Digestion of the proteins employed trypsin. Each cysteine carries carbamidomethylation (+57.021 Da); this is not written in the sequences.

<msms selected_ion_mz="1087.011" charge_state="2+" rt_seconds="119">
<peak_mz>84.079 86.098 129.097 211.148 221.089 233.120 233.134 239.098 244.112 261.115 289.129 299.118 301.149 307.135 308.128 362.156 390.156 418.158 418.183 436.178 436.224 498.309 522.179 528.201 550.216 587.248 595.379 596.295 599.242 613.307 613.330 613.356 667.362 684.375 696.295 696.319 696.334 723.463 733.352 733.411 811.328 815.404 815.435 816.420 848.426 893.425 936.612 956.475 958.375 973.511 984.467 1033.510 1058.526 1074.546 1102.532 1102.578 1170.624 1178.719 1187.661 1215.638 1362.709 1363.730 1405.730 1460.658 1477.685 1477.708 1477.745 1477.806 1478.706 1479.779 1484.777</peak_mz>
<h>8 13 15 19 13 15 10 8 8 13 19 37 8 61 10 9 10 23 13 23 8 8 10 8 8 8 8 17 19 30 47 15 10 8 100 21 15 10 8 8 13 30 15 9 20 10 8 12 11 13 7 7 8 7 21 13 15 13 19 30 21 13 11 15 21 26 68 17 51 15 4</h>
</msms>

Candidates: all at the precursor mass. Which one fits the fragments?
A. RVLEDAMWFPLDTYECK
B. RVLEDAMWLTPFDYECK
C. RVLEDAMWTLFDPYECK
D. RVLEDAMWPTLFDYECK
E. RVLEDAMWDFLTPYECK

C (RVLEDAMWTLFDPYECK). b and y ions matched in the spectrum: 6 for A, 7 for B, 12 for C, 6 for D and 8 for E.

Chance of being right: 99%
Peak labels:
- imm. L/I, 86.098
- y(3)-H2O, 418.183
- y(3), 436.178
- b(4), 498.309
- b(5)-NH3, 596.295
- y(4), 599.242
- b(5), 613.330
- b(6), 684.375
- y(5), 696.295
- y(6), 811.328
- b(7), 815.404
- b(8)-NH3, 984.467
- a(9), 1074.546
- b(9), 1102.532
- b(10), 1215.638
- b(11), 1362.709
- b(12), 1477.708